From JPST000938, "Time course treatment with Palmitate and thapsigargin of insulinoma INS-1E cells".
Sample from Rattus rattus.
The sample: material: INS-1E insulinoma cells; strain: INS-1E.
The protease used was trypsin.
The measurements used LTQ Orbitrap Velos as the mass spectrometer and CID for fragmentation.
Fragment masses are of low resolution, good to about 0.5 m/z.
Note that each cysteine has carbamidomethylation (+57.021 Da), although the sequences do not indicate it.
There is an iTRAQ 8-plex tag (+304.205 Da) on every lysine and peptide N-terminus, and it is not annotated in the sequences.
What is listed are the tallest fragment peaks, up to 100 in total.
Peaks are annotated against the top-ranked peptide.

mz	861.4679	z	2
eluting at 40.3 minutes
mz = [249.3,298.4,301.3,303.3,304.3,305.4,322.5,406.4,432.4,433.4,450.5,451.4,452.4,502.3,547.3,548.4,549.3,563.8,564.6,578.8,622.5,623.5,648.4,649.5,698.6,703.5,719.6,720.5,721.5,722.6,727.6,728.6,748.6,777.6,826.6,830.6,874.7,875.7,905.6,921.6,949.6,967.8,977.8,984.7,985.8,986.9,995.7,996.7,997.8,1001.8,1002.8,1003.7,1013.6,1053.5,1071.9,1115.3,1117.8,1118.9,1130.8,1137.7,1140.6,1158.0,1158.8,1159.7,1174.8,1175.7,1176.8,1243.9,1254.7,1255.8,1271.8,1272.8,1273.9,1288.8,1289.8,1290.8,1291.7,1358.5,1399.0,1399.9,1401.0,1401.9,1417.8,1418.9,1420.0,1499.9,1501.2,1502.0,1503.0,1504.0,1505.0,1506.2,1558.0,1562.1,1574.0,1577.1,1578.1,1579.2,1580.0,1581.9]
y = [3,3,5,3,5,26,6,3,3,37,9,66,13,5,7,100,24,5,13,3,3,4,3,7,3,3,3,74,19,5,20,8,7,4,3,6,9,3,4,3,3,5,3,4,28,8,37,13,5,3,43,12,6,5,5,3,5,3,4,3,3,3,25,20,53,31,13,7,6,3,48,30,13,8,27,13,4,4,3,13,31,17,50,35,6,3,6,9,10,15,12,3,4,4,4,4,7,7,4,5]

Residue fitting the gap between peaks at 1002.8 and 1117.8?
The match is aspartate (D): gap 115.0, residue mass 115.0.

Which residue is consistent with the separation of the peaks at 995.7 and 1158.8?
The residue mass of tyrosine (Y) is 163.1, which matches the gap of 163.1.

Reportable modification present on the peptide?
No reportable modification.

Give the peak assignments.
{"y1 +K": 451.4, "y2 +I": 564.6, "y3 +Y": 727.6, "y4 +F": 874.7, "y5 +Q": 1002.8, "y6 +D": 1117.8, "y7 +G": 1174.8, "y8 +D": 1289.8, "b1 +Q": 433.4, "b2 +D": 548.4, "b4 +GD": 720.5, "b6 +QF": 995.7, "b7 +Y": 1158.8, "b8 +I": 1271.8, "y5-H2O": 984.7, "b4-NH3": 703.5, "b5-H2O": 830.6, "b7-H2O": 1140.6, "b8-NH3": 1254.7, "y1 13C": 452.4, "b2 13C": 549.3, "b4 13C": 721.5, "y3 13C": 728.6, "y4 13C": 875.7, "b6 13C": 996.7, "y5 13C": 1003.7, "y6 13C": 1118.9, "b7 13C": 1159.7, "y7 13C": 1175.7, "b8-NH3 13C": 1255.8, "b8 13C": 1272.8, "y8 13C": 1290.8}

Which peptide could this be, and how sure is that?
QDGDQFYIK
Match probability: 99%

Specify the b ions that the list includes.
b1, b2, b4, b6, b7 and b8.

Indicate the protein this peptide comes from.
Cellular retinoic acid-binding protein 1 (Crabp1, P62966, Rattus norvegicus), residues 46 to 54.